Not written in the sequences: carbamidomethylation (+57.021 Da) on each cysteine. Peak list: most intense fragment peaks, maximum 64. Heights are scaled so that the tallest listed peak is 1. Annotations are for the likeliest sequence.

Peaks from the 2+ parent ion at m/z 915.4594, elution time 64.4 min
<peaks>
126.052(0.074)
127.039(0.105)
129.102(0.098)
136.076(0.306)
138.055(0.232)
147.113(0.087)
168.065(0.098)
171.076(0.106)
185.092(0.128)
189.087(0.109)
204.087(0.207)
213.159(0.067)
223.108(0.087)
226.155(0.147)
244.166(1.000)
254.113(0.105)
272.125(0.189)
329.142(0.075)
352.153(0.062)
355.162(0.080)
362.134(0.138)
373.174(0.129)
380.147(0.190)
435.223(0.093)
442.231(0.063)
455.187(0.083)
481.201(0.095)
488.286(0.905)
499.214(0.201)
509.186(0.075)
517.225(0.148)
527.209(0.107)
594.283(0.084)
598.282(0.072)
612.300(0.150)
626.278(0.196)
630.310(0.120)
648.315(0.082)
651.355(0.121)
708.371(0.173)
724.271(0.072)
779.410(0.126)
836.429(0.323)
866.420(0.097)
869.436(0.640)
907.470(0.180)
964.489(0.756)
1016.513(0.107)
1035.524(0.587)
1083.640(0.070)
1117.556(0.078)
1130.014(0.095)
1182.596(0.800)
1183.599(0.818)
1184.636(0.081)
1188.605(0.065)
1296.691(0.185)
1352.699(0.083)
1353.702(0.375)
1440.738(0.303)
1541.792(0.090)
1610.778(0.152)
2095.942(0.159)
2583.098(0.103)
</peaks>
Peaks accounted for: 129.102 is y1-H2O; 136.076 is imm Y; 147.113 is y1; 171.076 is b2-H2O; 189.087 is b2; 226.155 is y2-H2O; 244.166 is y2; 272.125 is b3-H2O; 373.174 is b4-H2O; 488.286 is y4; 517.225 is b6-H2O; 630.310 is b7-H2O; 648.315 is b7; 651.355 is y5; 708.371 is y6; 779.410 is y7; 836.429 is y8; 866.420 is b9; 907.470 is y9; 964.489 is y10; 1035.524 is y11; 1182.596 is y12; 1183.599 is y12 isotope; 1352.699 is y14
First choice: TSTTSGIFAGAGAGYPFPK
How sure: 99%
Bond coverage: 13 of 18; Stretches of unproven order: T1-S2, T3-S5, G6-I7, P16-F17

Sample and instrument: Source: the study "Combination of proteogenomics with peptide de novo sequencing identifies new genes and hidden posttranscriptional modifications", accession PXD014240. Organism(s): Sordaria macrospora. Sample details: strain: R19027 (wild type); genotype: wild type; genome: PRJNA391581; material: mycelium; time: 7 days; medium: BMM liquid medium; method: trypsin digestion, pH 8. The sample was digested using trypsin.